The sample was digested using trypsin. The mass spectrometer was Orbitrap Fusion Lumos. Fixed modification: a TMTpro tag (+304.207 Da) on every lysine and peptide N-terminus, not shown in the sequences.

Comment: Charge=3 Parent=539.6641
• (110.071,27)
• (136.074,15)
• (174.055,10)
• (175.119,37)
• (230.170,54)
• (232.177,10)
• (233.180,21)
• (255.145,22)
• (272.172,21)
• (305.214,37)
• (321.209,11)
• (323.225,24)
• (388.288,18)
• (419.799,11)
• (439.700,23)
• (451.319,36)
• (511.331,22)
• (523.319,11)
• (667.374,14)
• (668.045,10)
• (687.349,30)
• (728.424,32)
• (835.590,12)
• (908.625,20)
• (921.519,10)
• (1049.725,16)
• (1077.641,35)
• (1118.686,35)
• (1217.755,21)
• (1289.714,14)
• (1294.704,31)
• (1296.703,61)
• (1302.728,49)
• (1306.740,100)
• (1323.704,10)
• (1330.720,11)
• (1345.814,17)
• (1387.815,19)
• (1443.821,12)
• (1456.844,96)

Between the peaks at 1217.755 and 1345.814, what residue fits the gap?
The peaks are 128.059 apart, matching glutamine (Q) with residue mass 128.059.

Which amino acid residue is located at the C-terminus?
R (arginine).

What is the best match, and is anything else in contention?
FAYKVQPR
Confidence: confident

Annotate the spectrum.
175.12 (y1 +R) | 272.17 (y2 +P) | 523.32 (b2 +FA) | 1118.69 (b4 +YK) | 1217.76 (b5 +V) | 1345.81 (b6 +Q) | 255.15 (y2-NH3) | 1077.64 (y6-NH3) | 136.07 (immonium Y) | 305.21 (whole tag)

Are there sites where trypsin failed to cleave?
Missed after K4; count 1.

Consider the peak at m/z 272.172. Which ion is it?
m/z 272.172 is due to y2, that is, the last 2 residues (PR), charge 1+.

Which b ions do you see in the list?
b2, b4, b5 and b6.